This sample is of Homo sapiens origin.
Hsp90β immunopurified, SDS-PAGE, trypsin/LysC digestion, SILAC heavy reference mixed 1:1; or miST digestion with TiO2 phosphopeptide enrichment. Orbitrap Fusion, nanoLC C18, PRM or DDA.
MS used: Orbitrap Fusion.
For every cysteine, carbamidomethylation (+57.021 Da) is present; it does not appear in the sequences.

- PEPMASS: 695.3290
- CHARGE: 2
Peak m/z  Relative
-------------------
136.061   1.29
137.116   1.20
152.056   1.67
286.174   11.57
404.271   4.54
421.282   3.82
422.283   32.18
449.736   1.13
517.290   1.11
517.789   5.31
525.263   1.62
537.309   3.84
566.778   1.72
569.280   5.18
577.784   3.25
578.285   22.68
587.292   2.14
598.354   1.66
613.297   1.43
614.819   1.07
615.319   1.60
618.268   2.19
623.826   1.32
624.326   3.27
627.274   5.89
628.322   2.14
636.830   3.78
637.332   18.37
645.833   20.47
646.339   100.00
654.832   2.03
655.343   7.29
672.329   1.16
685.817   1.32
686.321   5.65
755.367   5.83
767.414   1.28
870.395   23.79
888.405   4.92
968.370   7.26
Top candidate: AGETR[Label:13C(6)15N(4)]FT[Phospho]DTR[Label:13C(6)15N(4)]K[Label:13C(6)15N(2)] (0.98)
Molecular formula: C35[13C]18H89N8[15N]10O22P
Calculated monoisotopic mass: 1388.6444 Da
Cleavages seen: 6 of 10
Species: Homo sapiens
Measured neutral mass: 1388.643 Da
Explained peaks: 137.116 [y1-H2O] | 404.271 [y3-H2O] | 422.283 [y3] | 517.789 [y8-H3PO4^2] | 525.263 [b5] | 537.309 [y4] | 566.778 [y8^2] | 569.280 [b10-H3PO4^2] | 618.268 [b10^2] | 646.339 [precursor-H3PO4^2] | 672.329 [b6] | 686.321 [precursor-H2O^2] | 755.367 [b7-H3PO4] | 767.414 [y6-H3PO4] | 870.395 [b8-H3PO4] | 968.370 [b8]